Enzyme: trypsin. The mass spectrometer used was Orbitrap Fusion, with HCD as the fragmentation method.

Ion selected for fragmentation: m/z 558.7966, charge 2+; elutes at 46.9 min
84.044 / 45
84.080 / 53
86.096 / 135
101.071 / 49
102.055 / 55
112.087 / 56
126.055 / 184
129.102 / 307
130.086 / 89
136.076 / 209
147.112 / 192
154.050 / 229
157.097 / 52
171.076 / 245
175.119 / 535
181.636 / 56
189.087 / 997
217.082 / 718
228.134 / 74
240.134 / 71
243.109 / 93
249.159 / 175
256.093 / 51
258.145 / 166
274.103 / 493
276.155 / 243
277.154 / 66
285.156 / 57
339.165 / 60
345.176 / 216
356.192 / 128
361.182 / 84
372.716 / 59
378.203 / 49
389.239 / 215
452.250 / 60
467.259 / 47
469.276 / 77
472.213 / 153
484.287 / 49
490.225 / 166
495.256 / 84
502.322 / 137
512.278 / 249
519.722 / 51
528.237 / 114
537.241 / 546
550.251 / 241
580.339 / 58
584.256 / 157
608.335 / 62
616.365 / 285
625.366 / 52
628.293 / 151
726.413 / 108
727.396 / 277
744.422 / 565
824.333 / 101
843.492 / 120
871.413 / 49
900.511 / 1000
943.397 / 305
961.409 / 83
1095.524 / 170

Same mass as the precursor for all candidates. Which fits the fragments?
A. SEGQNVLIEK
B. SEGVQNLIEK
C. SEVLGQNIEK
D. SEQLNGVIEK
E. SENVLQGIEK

Answer: B (SEGVQNLIEK). In terms of matched b and y ions, the counts are 8 for A, 11 for B, 5 for C, 5 for D and 5 for E.

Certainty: 0.99
Fragment assignments:
- 900.511: y8
- 189.087: a2
- 217.082: b2
- 744.422: y6
- 274.103: b3
- 129.102: y1-H2O
- 616.365: y5
- 727.396: y6-NH3
- 276.155: y2
- 389.239: y3
- 147.112: y1
- 258.145: y2-H2O
- 502.322: y4
- 86.096: imm L/I
- 356.192: int. QNL
- 843.492: y7
- 726.413: y6-H2O
- 243.109: int. QN
- 130.086: y1-NH3
- 469.276: int. QNLI
- 228.134: int. VQ
- 372.716: y6++
- 285.156: int. GVQ
- 102.055: imm E
- 84.080: imm K-NH3
- 157.097: int. GV
- 256.093: b3-H2O
- 101.071: imm Q
- 84.044: imm E-H2O